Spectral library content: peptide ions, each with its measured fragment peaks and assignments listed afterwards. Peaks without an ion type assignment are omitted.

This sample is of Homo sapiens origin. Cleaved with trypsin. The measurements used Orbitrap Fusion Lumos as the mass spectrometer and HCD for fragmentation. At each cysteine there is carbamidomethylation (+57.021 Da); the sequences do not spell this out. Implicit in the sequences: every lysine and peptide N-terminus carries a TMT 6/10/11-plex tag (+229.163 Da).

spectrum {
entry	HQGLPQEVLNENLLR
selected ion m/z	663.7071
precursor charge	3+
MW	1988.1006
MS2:
mass 110.071, i 9, annotation H immonium
mass 175.119, i 14, annotation y1+
mass 198.123, i 5, annotation PQ-CO internal
mass 226.118, i 26, annotation PQ internal
mass 228.133, i 2, annotation LN internal
mass 230.170, i 13, annotation intact tag
mass 244.093, i 3, annotation NE internal
mass 248.147, i 8, annotation b2++
mass 258.109, i 3, annotation QE internal
mass 271.176, i 2, annotation y2-NH3+
mass 276.658, i 37, annotation b3++
mass 288.203, i 5, annotation y2+
mass 333.201, i 17, annotation b4++
mass 339.234, i 3, annotation a1+
mass 355.162, i 29, annotation PQE internal
mass 357.178, i 3, annotation QEV internal
mass 358.137, i 3, annotation NEN internal
mass 367.230, i 18, annotation b1+
mass 381.728, i 4, annotation b5++
mass 401.288, i 2, annotation y3+
mass 445.757, i 16, annotation b6++
mass 454.228, i 6, annotation PQEV internal
mass 471.222, i 4, annotation LNEN internal
mass 495.288, i 12, annotation b2+
mass 498.304, i 2, annotation y4-NH3+
mass 501.765, i 3, annotation b7-NH3++
mass 510.278, i 24, annotation b7++
mass 515.331, i 13, annotation y4+
mass 524.309, i 2, annotation a3+
mass 552.310, i 51, annotation b3+
mass 559.815, i 3, annotation b8++
mass 605.335, i 2, annotation y10-H2O++
mass 626.358, i 2, annotation y5-H2O+
mass 637.399, i 41, annotation a4+
mass 644.373, i 12, annotation y5+
mass 654.355, i 7, annotation y11-NH3++
mass 665.395, i 100, annotation b4+
mass 741.389, i 5, annotation y6-NH3+
mass 758.417, i 42, annotation y6+
mass 854.476, i 4, annotation y7-NH3+
mass 871.500, i 58, annotation y7+
mass 890.505, i 5, annotation b6+
mass 970.569, i 29, annotation y8+
mass 991.548, i 3, annotation a7+
mass 1019.546, i 9, annotation b7+
mass 1081.601, i 5, annotation y9-H2O+
mass 1082.588, i 3, annotation y9-NH3+
mass 1099.612, i 37, annotation y9+
mass 1210.644, i 10, annotation y10-NH3+
mass 1227.672, i 10, annotation y10+
mass 1307.708, i 2, annotation y11-NH3+
mass 1324.721, i 17, annotation y11+
}
Reliability: 99%

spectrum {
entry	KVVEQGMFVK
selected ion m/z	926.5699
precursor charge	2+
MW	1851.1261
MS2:
mass 230.171, i 100, annotation intact tag
mass 376.278, i 79, annotation y1+
mass 475.345, i 31, annotation y2+
mass 587.431, i 57, annotation b1+
mass 622.416, i 33, annotation y3+
mass 658.500, i 14, annotation a2+
mass 686.503, i 29, annotation b2+
mass 689.406, i 18, annotation b8++
mass 785.566, i 26, annotation b3+
mass 810.476, i 20, annotation y5+
mass 914.612, i 34, annotation b4+
mass 917.577, i 24, annotation prec-H2O++
mass 918.061, i 17, annotation prec-NH3++
mass 938.546, i 17, annotation y6+
mass 1014.679, i 12, annotation a5+
mass 1042.680, i 19, annotation b5+
mass 1067.585, i 25, annotation y7+
mass 1099.716, i 12, annotation b6+
mass 1166.653, i 32, annotation y8+
mass 1230.744, i 27, annotation b7+
mass 1265.715, i 27, annotation y9+
mass 1377.811, i 32, annotation b8+
mass 1476.868, i 31, annotation b9+
}
Reliability: 99%

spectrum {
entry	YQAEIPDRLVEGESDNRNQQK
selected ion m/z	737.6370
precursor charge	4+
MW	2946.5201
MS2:
mass 136.075, i 13, annotation Y immonium
mass 230.170, i 42, annotation intact tag
mass 376.275, i 15, annotation y1+
mass 393.235, i 9, annotation b1+
mass 500.287, i 6, annotation y6-NH3++
mass 504.335, i 6, annotation y2+
mass 508.794, i 100, annotation y6++
mass 592.327, i 10, annotation b3+
mass 601.823, i 11, annotation b8++
mass 609.822, i 9, annotation y8++
mass 634.670, i 30, annotation y14+++
mass 702.856, i 21, annotation y10++
mass 721.373, i 33, annotation b4+
mass 733.383, i 9, annotation prec-NH3++++
mass 733.631, i 8, annotation prec-NH3++++ iso1
mass 743.060, i 30, annotation y17+++
mass 746.439, i 15, annotation y4+
mass 767.380, i 14, annotation y11++
mass 772.418, i 8, annotation b11++
mass 816.915, i 10, annotation y12++
mass 834.454, i 19, annotation b5+
mass 852.435, i 10, annotation y20+++
mass 864.452, i 7, annotation y13-H2O++
mass 865.444, i 8, annotation b13++
mass 873.449, i 15, annotation y13++
mass 966.481, i 64, annotation b15++
mass 999.554, i 9, annotation y6-NH3+
mass 1046.526, i 14, annotation b7+
mass 1049.023, i 11, annotation y16-NH3++
mass 1093.027, i 8, annotation b17-NH3++
}
Reliability: 99%